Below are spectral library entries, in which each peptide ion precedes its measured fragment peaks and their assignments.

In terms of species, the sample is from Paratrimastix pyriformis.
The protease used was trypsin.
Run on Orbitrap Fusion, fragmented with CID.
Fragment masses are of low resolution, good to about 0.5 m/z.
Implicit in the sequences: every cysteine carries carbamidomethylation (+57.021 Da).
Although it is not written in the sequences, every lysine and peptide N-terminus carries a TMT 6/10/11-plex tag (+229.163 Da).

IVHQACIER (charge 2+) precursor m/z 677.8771
moz 230.22 abundance 42.7
moz 304.19 abundance 2.6 assignment y2+
moz 315.37 abundance 29.3 assignment a1+
moz 342.30 abundance 4.5
moz 343.33 abundance 56.4 assignment b1+
moz 344.13 abundance 4.1
moz 354.28 abundance 5.7
moz 389.73 abundance 12.8 assignment b5++
moz 398.22 abundance 3.0
moz 414.40 abundance 6.0 assignment a2+
moz 417.35 abundance 4.1 assignment y3+
moz 424.30 abundance 11.4 assignment b2-H2O+
moz 442.29 abundance 50.5 assignment b2+
moz 443.22 abundance 4.0 assignment b2+ isotope
moz 455.76 abundance 11.2
moz 457.17 abundance 4.4 assignment y7++
moz 469.72 abundance 26.3 assignment b6++
moz 480.75 abundance 6.0
moz 503.19 abundance 7.6
moz 506.81 abundance 5.5 assignment y8++
moz 512.36 abundance 8.4
moz 526.27 abundance 11.2 assignment b7++
moz 551.34 abundance 7.4 assignment a3+
moz 560.31 abundance 3.5 assignment y4-NH3+
moz 577.09 abundance 11.7 assignment y4+
moz 579.44 abundance 33.9 assignment b3+
moz 590.69 abundance 21.7
moz 596.54 abundance 6.7
moz 599.12 abundance 5.0
moz 600.00 abundance 4.6
moz 600.80 abundance 6.0
moz 632.36 abundance 22.5
moz 639.19 abundance 6.0
moz 648.16 abundance 40.4 assignment y5+
moz 649.43 abundance 2.9
moz 656.47 abundance 7.1
moz 660.43 abundance 5.6
moz 669.18 abundance 50.8 assignment prec-H2O++
moz 707.41 abundance 20.1 assignment b4+
moz 739.32 abundance 3.6
moz 758.36 abundance 3.5 assignment y6-H2O+
moz 759.33 abundance 5.6 assignment y6-NH3+
moz 776.36 abundance 38.7 assignment y6+
moz 778.45 abundance 16.5 assignment b5+
moz 852.28 abundance 3.7
moz 853.00 abundance 4.2
moz 896.55 abundance 2.7
moz 910.60 abundance 2.7 assignment a6+
moz 913.48 abundance 96.2 assignment y7+
moz 915.16 abundance 5.2
moz 938.63 abundance 9.4 assignment b6+
moz 1012.64 abundance 100.0 assignment y8+
moz 1014.19 abundance 3.2
moz 1023.73 abundance 2.8
moz 1051.65 abundance 9.3 assignment b7+
moz 1125.75 abundance 16.4
moz 1180.72 abundance 44.7 assignment b8+
moz 1181.56 abundance 5.0 assignment b8+ isotope
moz 1182.74 abundance 6.6
moz 1196.72 abundance 10.8
moz 1197.76 abundance 22.3
moz 1198.73 abundance 15.9
moz 1199.79 abundance 37.0
moz 1200.91 abundance 47.0
Match probability: 99%

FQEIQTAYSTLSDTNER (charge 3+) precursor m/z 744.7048
moz 418.16 abundance 7.1 assignment y3+
moz 479.91 abundance 29.2
moz 489.05 abundance 13.3
moz 515.41 abundance 76.3
moz 516.46 abundance 7.5
moz 519.31 abundance 6.2 assignment y4+
moz 524.29 abundance 28.7
moz 524.92 abundance 12.9
moz 529.29 abundance 26.7
moz 530.38 abundance 19.6
moz 568.01 abundance 6.1
moz 600.28 abundance 10.3
moz 601.38 abundance 7.2
moz 605.65 abundance 24.7
moz 606.33 abundance 32.6 assignment a3+
moz 616.44 abundance 9.3
moz 617.38 abundance 19.1
moz 634.24 abundance 38.6 assignment y5+ or b3+
moz 635.14 abundance 10.5
moz 635.74 abundance 10.1
moz 640.45 abundance 6.5 assignment b9-H2O++
moz 649.55 abundance 18.9 assignment b9++
moz 671.30 abundance 8.1
moz 673.15 abundance 8.3
moz 673.81 abundance 12.4
moz 674.75 abundance 6.8
moz 682.41 abundance 9.2
moz 690.63 abundance 11.9
moz 691.43 abundance 22.1
moz 701.33 abundance 12.2
moz 703.17 abundance 14.1 assignment y6-H2O+
moz 704.17 abundance 9.9
moz 714.47 abundance 9.1
moz 721.25 abundance 50.8 assignment y6+
moz 722.31 abundance 23.2 assignment y6+ isotope
moz 723.21 abundance 7.2
moz 723.86 abundance 6.1
moz 724.59 abundance 15.3
moz 727.14 abundance 22.3
moz 728.83 abundance 6.9
moz 733.21 abundance 100.0
moz 736.10 abundance 14.3
moz 756.04 abundance 6.5
moz 756.81 abundance 6.0
moz 786.28 abundance 6.5
moz 800.22 abundance 35.2 assignment y14++ or b12++
moz 816.32 abundance 11.1 assignment y7-H2O+
moz 817.19 abundance 37.7
moz 834.29 abundance 13.8 assignment y7+
moz 835.37 abundance 13.4
moz 843.89 abundance 6.1
moz 851.79 abundance 11.0
moz 852.73 abundance 57.4
moz 875.30 abundance 8.7 assignment b5+
moz 876.44 abundance 6.9
moz 908.26 abundance 12.9 assignment b14++
moz 935.17 abundance 7.1
moz 936.22 abundance 7.0
moz 1023.25 abundance 11.1
moz 1029.93 abundance 14.4 assignment b16++
moz 1039.70 abundance 8.1
moz 1047.61 abundance 11.7 assignment b7+
moz 1048.64 abundance 9.2 assignment b7+ isotope
moz 1185.56 abundance 6.0 assignment y10+
Match probability: 99%

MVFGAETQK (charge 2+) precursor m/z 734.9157
moz 230.28 abundance 31.5
moz 333.26 abundance 20.0 assignment a1+
moz 360.20 abundance 2.4
moz 361.27 abundance 55.1 assignment b1+
moz 362.30 abundance 2.1 assignment b1+ isotope
moz 376.33 abundance 22.7 assignment y1+
moz 432.28 abundance 14.6 assignment a2+
moz 459.38 abundance 2.8
moz 460.32 abundance 60.5 assignment b2+
moz 461.25 abundance 5.2 assignment b2+ isotope
moz 486.31 abundance 2.3 assignment y2-H2O+
moz 487.35 abundance 3.8 assignment y2-NH3+
moz 504.35 abundance 14.9 assignment y2+
moz 579.29 abundance 8.8 assignment a3+
moz 604.63 abundance 3.1
moz 605.37 abundance 43.7 assignment y3+
moz 606.25 abundance 3.8 assignment y3+ isotope
moz 607.30 abundance 43.1 assignment b3+
moz 607.95 abundance 2.0
moz 608.58 abundance 2.0
moz 657.09 abundance 10.7
moz 664.33 abundance 30.2 assignment b4+
moz 665.41 abundance 1.8 assignment b4+ isotope
moz 675.40 abundance 1.8
moz 702.82 abundance 4.3
moz 704.08 abundance 4.2
moz 706.28 abundance 1.8
moz 707.56 abundance 10.9
moz 712.65 abundance 22.7
moz 716.55 abundance 10.0 assignment y4-H2O+
moz 726.07 abundance 37.8 assignment prec-H2O++
moz 727.54 abundance 1.8
moz 764.76 abundance 2.2
moz 805.44 abundance 15.8 assignment y5+
moz 836.46 abundance 5.9 assignment a6+
moz 844.61 abundance 2.2 assignment y6-H2O+
moz 862.52 abundance 70.2 assignment y6+
moz 864.51 abundance 42.7 assignment b6+
moz 921.71 abundance 2.3
moz 965.60 abundance 13.6 assignment b7+
moz 982.72 abundance 2.2
moz 991.55 abundance 2.0 assignment y7-H2O+
moz 1009.67 abundance 100.0 assignment y7+
moz 1011.27 abundance 6.7
moz 1065.79 abundance 1.7
moz 1075.69 abundance 3.7 assignment b8-H2O+
moz 1093.61 abundance 12.8 assignment b8+
moz 1094.61 abundance 3.6 assignment b8+ isotope
moz 1108.09 abundance 2.0
moz 1108.74 abundance 55.5 assignment y8+
moz 1109.65 abundance 5.2 assignment y8+ isotope
moz 1110.56 abundance 2.5
moz 1111.60 abundance 8.5
moz 1239.78 abundance 21.0
moz 1293.77 abundance 1.9
moz 1294.87 abundance 3.6
moz 1295.82 abundance 2.2
moz 1296.76 abundance 3.7
moz 1310.84 abundance 14.1
moz 1311.83 abundance 19.3
moz 1312.90 abundance 38.0
moz 1313.93 abundance 50.6
moz 1314.97 abundance 21.9
moz 1316.28 abundance 1.9
Match probability: 99%

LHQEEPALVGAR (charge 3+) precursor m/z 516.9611
moz 169.12 abundance 2.2
moz 175.11 abundance 1.6
moz 226.90 abundance 1.9
moz 230.20 abundance 1.3
moz 241.02 abundance 3.2
moz 249.26 abundance 2.4
moz 282.21 abundance 2.0
moz 286.23 abundance 1.4
moz 290.84 abundance 2.5
moz 303.23 abundance 10.7 assignment y3+
moz 304.74 abundance 15.4 assignment b3++
moz 306.29 abundance 1.3
moz 342.30 abundance 32.5 assignment y7++
moz 343.14 abundance 4.5
moz 355.19 abundance 3.3
moz 355.96 abundance 1.5
moz 360.70 abundance 1.8
moz 368.58 abundance 1.5
moz 369.26 abundance 31.2 assignment b4++
moz 370.03 abundance 2.0
moz 387.23 abundance 2.8
moz 402.31 abundance 12.3 assignment y4+
moz 419.19 abundance 1.2
moz 419.84 abundance 8.1
moz 425.18 abundance 7.4
moz 433.03 abundance 2.5
moz 433.80 abundance 100.0 assignment b5++
moz 452.22 abundance 1.4
moz 457.10 abundance 2.6
moz 457.87 abundance 1.7
moz 473.75 abundance 2.7
moz 479.21 abundance 1.2
moz 480.35 abundance 24.3 assignment b2+
moz 482.07 abundance 15.9 assignment b6++
moz 484.50 abundance 1.4
moz 485.37 abundance 1.4
moz 492.54 abundance 3.7
moz 493.49 abundance 2.3
moz 495.76 abundance 2.1
moz 498.34 abundance 2.1 assignment y5-NH3+
moz 501.19 abundance 1.2
moz 503.94 abundance 1.2
moz 505.31 abundance 3.2
moz 508.54 abundance 1.9
moz 509.37 abundance 1.8
moz 511.14 abundance 30.8 assignment prec-H2O+++
moz 526.31 abundance 8.9 assignment y10-H2O++
moz 535.27 abundance 2.0 assignment y10++
moz 560.16 abundance 1.6
moz 564.20 abundance 1.7
moz 565.32 abundance 2.4 assignment b8-H2O++
moz 574.41 abundance 9.0 assignment b8++
moz 586.29 abundance 7.5 assignment y6+
moz 587.41 abundance 1.4 assignment y6+ isotope
moz 608.41 abundance 3.7 assignment b3+
moz 623.91 abundance 3.8 assignment b9++
moz 634.38 abundance 1.4
moz 683.42 abundance 61.4 assignment y7+
moz 684.49 abundance 8.0 assignment y7+ isotope
moz 737.40 abundance 3.9 assignment b4+
moz 812.55 abundance 12.3 assignment y8+
moz 866.49 abundance 15.6 assignment b5+
moz 867.68 abundance 2.5 assignment b5+ isotope
moz 941.59 abundance 4.3 assignment y9+
Match probability: 99%